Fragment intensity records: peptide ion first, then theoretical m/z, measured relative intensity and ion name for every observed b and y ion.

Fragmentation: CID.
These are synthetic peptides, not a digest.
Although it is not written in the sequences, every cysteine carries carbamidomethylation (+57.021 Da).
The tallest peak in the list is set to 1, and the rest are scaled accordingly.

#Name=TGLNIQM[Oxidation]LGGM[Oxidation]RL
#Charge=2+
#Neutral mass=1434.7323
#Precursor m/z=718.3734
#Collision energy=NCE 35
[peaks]
272.160   0.027 "b3"
288.203   0.096 "y2"
386.203   0.137 "b4"
435.238   0.068 "y3"
469.233   0.055 "y8^2+"
492.260   0.247 "y4"
499.287   0.274 "b5"
525.775   0.041 "y9^2+"
549.281   0.794 "y5"
582.797   0.329 "y10^2+"
627.346   0.123 "b6"
639.339   0.315 "y11^2+"
652.826   0.753 "b12^2+"
662.365   0.507 "y6"
667.850   0.096 "y12^2+"
774.381   0.068 "b7"
809.401   0.507 "y7"
887.466   0.219 "b8"
937.459   1.000 "y8"
944.487   0.055 "b9"
1001.508   0.027 "b10"
1050.543   0.288 "y9"
1148.544   0.068 "b11"
1164.586   0.164 "y10"

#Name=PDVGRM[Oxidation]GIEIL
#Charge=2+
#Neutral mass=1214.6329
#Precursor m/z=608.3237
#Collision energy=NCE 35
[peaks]
213.087   0.050 "b2"
245.186   0.060 "y2"
312.155   0.030 "b3"
369.177   0.020 "b4"
374.229   0.020 "y3"
421.713   0.060 "b8^2+"
486.234   1.000 "b9^2+"
487.313   0.020 "y4"
502.284   0.040 "y9^2+"
525.278   0.050 "b5"
542.776   0.800 "b10^2+"
544.334   0.030 "y5"
559.797   0.010 "y10^2+"
672.313   0.030 "b6"
729.335   0.020 "b7"
842.419   0.150 "b8"
904.492   0.060 "y8"
971.461   0.220 "b9"
1003.560   0.070 "y9"
1084.546   0.020 "b10"

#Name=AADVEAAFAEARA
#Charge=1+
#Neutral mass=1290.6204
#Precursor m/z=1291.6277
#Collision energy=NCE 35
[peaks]
557.257   0.010 "b6"
628.294   0.020 "b7"
664.341   0.020 "y6"
735.378   0.050 "y7"
775.362   0.020 "b8"
806.416   0.250 "y8"
846.399   0.020 "b9"
935.458   0.020 "y9"
975.442   0.020 "b10"
1034.526   1.000 "y10"
1149.553   0.090 "y11"
1202.580   0.100 "b12"
1220.591   0.320 "y12"

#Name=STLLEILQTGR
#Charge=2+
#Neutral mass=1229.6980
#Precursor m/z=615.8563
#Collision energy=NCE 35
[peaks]
232.140   0.203 "y2"
302.171   0.094 "b3"
333.188   0.547 "y3"
415.255   0.172 "b4"
461.247   1.000 "y4"
521.816   0.188 "y9^2+"
544.298   0.234 "b5"
574.331   0.703 "y5"
657.382   0.406 "b6"
687.415   0.484 "y6"
770.466   0.625 "b7"
816.457   0.609 "y7"
898.524   0.375 "b8"
929.541   0.234 "y8"
999.572   0.281 "b9"
1042.625   0.062 "y9"
1056.594   0.047 "b10"

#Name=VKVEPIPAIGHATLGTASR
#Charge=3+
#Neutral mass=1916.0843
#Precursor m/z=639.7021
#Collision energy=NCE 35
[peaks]
228.171   0.070 "b2"
228.644   0.020 "b4^2+"
327.239   0.050 "b3"
434.236   0.010 "y4"
456.282   0.060 "b4"
457.246   0.050 "y9^2+"
485.757   0.020 "y10^2+"
491.257   0.080 "y5"
542.299   0.030 "y11^2+"
553.334   0.020 "b5"
571.340   0.030 "b11^2+"
604.341   0.070 "y6"
606.859   0.310 "b12^2+"
626.344   0.370 "y13^2+"
657.382   0.030 "b13^2+"
666.419   0.020 "b6"
682.886   0.020 "y14^2+"
705.389   0.130 "y7"
713.924   0.020 "b14^2+"
731.412   0.660 "y15^2+"
742.435   0.020 "b15^2+"
763.471   0.020 "b7"
776.426   0.070 "y8"
792.959   0.010 "b16^2+"
795.934   0.120 "y16^2+"
828.478   0.020 "b17^2+"
834.508   0.010 "b8"
845.468   1.000 "y17^2+"
871.994   0.010 "b18^2+"
913.485   0.030 "y9"
947.592   0.020 "b9"
970.506   0.060 "y10"
1004.614   0.020 "b10"
1083.591   0.010 "y11"
1251.680   0.080 "y13"

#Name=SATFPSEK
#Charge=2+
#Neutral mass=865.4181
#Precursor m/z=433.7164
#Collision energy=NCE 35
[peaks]
159.076   0.240 "b2"
260.124   0.130 "b3"
354.682   0.210 "y6^2+"
390.200   0.030 "y7^2+"
407.193   0.060 "b4"
460.240   0.240 "y4"
607.309   0.300 "y5"
708.356   1.000 "y6"
720.320   0.010 "b7"

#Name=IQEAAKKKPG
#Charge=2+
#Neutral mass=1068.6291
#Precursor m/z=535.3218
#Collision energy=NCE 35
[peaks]
173.092   0.610 "y2"
242.150   0.260 "b2"
301.187   0.221 "y3"
314.711   0.039 "y6^2+"
321.184   0.013 "b6^2+"
350.229   0.065 "y7^2+"
371.193   0.221 "b3"
385.232   0.156 "b7^2+"
414.751   0.688 "y8^2+"
429.282   0.247 "y4"
442.230   0.221 "b4"
449.279   0.299 "b8^2+"
478.780   0.480 "y9^2+"
497.806   0.584 "b9^2+"
513.267   0.610 "b5"
557.377   0.130 "y5"
628.414   0.208 "y6"
641.362   0.169 "b6"
699.451   0.312 "y7"
769.457   0.468 "b7"
828.494   0.779 "y8"
897.552   1.000 "b8"
956.552   0.026 "y9"

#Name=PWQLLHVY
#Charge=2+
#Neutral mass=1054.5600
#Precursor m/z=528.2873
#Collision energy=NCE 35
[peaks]
182.081   0.090 "y1"
281.150   0.110 "y2"
284.139   0.300 "b2"
388.216   1.000 "b6^2+"
412.198   0.220 "b3"
418.208   0.200 "y3"
437.750   0.820 "b7^2+"
479.761   0.060 "y7^2+"
638.366   0.130 "b5"
644.377   0.180 "y5"
772.435   0.380 "y6"
775.425   0.300 "b6"
874.493   0.140 "b7"
958.515   0.090 "y7"